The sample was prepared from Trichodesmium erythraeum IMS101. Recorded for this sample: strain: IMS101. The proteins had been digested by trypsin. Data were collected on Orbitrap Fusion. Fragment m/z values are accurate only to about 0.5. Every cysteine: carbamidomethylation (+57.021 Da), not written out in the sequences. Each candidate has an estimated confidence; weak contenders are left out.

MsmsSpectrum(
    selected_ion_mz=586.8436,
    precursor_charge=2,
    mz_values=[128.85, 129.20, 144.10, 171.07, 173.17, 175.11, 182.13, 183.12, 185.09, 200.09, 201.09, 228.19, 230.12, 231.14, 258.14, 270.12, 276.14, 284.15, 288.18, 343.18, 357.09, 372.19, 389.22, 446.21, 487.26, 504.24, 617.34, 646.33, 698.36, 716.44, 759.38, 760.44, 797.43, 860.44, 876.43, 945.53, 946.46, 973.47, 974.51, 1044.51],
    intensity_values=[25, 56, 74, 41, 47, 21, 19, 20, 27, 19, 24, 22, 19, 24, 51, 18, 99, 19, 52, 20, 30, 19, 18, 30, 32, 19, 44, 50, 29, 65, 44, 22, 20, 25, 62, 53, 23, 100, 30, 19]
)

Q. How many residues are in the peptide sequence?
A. It has 10 residues.

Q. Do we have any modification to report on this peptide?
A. No, nothing to report.

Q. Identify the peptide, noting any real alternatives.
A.
* KVWLSLGNQK [0.99]

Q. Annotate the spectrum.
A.
m/z 389.22: y3
m/z 446.21: y4
m/z 646.33: y6
m/z 759.38: y7
m/z 945.53: y8
m/z 1044.51: y9
m/z 228.19: b2
m/z 372.19: y3-NH3
m/z 200.09: a2
m/z 760.44: y7 M+1
m/z 946.46: y8 M+1

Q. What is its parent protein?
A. Glycosyl transferase, family 2 (Tery_2707, Q111C8), residues 121 to 130.

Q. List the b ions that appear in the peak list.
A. b2.

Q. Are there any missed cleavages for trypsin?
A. Yes, 1; the enzyme did not cut after K1.

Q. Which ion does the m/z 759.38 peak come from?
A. The peak at m/z 759.38 comes from y7, that is, the last 7 residues (LSLGNQK), charge 1+.